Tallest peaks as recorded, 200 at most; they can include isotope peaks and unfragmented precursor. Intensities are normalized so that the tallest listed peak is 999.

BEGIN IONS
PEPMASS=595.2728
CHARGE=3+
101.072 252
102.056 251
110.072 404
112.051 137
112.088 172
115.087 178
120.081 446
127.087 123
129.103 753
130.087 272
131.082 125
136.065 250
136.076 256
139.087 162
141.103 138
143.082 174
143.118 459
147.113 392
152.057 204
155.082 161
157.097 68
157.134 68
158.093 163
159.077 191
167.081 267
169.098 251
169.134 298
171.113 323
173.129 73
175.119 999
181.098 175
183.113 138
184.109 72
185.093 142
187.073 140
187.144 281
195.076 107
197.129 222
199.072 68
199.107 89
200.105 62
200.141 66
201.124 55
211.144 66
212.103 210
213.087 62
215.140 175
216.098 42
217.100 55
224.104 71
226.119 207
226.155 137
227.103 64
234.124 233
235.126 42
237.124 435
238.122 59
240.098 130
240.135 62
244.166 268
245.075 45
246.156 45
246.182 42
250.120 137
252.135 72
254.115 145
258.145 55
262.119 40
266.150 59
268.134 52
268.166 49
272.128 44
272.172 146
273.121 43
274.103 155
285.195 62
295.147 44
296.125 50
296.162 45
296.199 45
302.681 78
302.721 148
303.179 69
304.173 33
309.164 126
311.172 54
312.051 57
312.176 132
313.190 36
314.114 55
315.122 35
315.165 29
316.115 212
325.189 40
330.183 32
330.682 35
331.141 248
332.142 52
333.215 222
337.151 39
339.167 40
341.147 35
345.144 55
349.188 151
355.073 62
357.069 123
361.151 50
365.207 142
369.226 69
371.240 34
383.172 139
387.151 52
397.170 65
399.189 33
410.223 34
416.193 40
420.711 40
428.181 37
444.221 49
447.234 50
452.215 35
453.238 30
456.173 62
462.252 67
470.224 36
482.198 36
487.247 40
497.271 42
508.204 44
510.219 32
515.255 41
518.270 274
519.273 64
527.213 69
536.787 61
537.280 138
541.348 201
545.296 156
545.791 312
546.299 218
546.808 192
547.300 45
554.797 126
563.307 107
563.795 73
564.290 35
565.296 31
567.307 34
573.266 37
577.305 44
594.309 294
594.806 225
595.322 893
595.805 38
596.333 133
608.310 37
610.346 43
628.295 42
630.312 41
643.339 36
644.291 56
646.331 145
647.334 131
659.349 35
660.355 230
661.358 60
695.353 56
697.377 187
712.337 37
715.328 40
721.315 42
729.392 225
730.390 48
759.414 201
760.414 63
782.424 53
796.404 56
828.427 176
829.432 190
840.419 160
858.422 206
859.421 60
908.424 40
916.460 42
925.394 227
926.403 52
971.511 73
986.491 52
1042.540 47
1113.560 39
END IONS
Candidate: VASADEAALES(+79.97)PTESVK (prob. 0.99)
Mods: phosphorylation on S11; Chemical formula: C71H119N18O33P; Calculated monoisotopic mass: 1782.7925 Da; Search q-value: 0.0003; Protein's organism: Neurospora crassa; Measured neutral mass: 1782.797 Da; Order not shown by the fragments: V1-A2, A4-A7, E10-S11
Fragment assignments: 102.06 imm. E, 129.10 y1-H2O+, 130.09 y1-NH3+, 143.12 a2+, 147.11 y1+, 171.11 b2+, 240.14 b3-H2O+, 246.18 y2+, 258.15 b3+, 311.17 b4-H2O+, 330.68 y6++, 333.22 y3+, 462.25 y4+, 545.30 y5-H2O+, 563.31 y5+, 643.34 y6-NH3+, 644.29 b7+, 660.36 y6+, 661.36 y6+ isotope, 715.33 b8+, 729.39 y7-H3PO4+, 730.39 y7-H3PO4+ isotope, 828.43 b9+, 858.42 y8-H3PO4+, 859.42 y8-H3PO4+ isotope, 971.51 y9-H3PO4+, 1042.54 y10-H3PO4+, 1113.56 y11-H3PO4+

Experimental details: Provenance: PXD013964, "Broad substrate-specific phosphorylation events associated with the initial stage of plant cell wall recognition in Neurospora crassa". Sample organism: Neurospora crassa. Sample conditions: strain: FGSC 2489; genotype: wild type; medium: Vogel's salts, pre-grown on 2% sucrose; treatment: D-glucose; dose: 2 mM; time: 2 minute; extract: IMAC phosphopeptide enrichment. Digestion enzyme: trypsin. Data acquired on Q Exactive.